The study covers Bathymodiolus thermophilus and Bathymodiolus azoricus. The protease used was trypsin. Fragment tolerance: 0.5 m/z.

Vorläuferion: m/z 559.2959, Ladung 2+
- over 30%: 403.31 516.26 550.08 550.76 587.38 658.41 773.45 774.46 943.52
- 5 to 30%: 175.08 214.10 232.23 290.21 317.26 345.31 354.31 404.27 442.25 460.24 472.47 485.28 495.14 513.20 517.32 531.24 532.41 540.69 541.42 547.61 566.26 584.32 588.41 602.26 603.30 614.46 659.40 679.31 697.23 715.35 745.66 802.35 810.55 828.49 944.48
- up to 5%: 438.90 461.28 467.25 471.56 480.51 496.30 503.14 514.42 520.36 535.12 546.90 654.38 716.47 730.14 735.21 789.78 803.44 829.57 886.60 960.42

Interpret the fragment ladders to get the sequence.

For precursor m/z 559.2959 and charge 2+: neutral mass 1116.577 Da.

Starting from water plus a proton (19.018), the y series reads from the C-terminus:
y2 290.21: +271.19 = a gap (could be D + R, in either order)
y3 403.31: +113.10 = L/I
y4 516.26: +112.95 = L/I
y5 587.38: +71.12 = A
y6 658.41: +71.03 = A
y7 773.45: +115.04 = D
y8 886.60: +113.15 = L/I
y9 943.52: +56.92 = G
Taking the last y ion from MH+ leaves 174.06 = a gap (could be A + C, or S + S, in either order)

b series, read from the N-terminus, starting from a proton (1.007):
b ion 232.23: +231.22 = a gap (could be C + K/Q, in either order)
b ion 345.31: +113.08 = L/I
b ion 460.24: +114.93 = D
b ion 531.24: +71.00 = A
b ion 602.26: +71.02 = A
b ion 715.35: +113.09 = L/I
b ion 828.49: +113.14 = L/I
The last b ion falls 271.08 short of MH+ minus water, which corresponds to a gap (could be D + R, in either order)

So far the sequence reads {174.06}GLDAALL{271.19}, with masses in place of the unread parts. Leu and Ile weigh the same, so both are written L.

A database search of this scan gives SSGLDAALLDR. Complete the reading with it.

SS accounts for the 174.06 gap (calc. 174.064).
DR accounts for the 271.19 gap (calc. 271.128).
The whole peptide comes to 1116.578 Da, against 1116.577 measured.

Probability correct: 0.99
Peaks accounted for:
m/z 175.08: b2 or y1
m/z 214.10: b3-H2O
m/z 232.23: b3
m/z 290.21: y2
m/z 317.26: a4
m/z 345.31: b4
m/z 403.31: y3
m/z 404.27: y3 isotope
m/z 442.25: b5-H2O
m/z 460.24: b5
m/z 461.28: b5 isotope
m/z 472.47: y9²⁺
m/z 513.20: b6-H2O
m/z 516.26: y4
m/z 517.32: y4 isotope
m/z 531.24: b6
m/z 532.41: b6 isotope
m/z 550.08: precursor-H2O²⁺
m/z 584.32: b7-H2O
m/z 587.38: y5
m/z 588.41: y5 isotope
m/z 602.26: b7
m/z 603.30: b7 isotope
m/z 658.41: y6
m/z 659.40: y6 isotope
m/z 715.35: b8
m/z 716.47: b8 isotope
m/z 773.45: y7
m/z 774.46: y7 isotope
m/z 810.55: b9-H2O
m/z 828.49: b9
m/z 829.57: b9 isotope
m/z 886.60: y8
m/z 943.52: y9
m/z 944.48: y9 isotope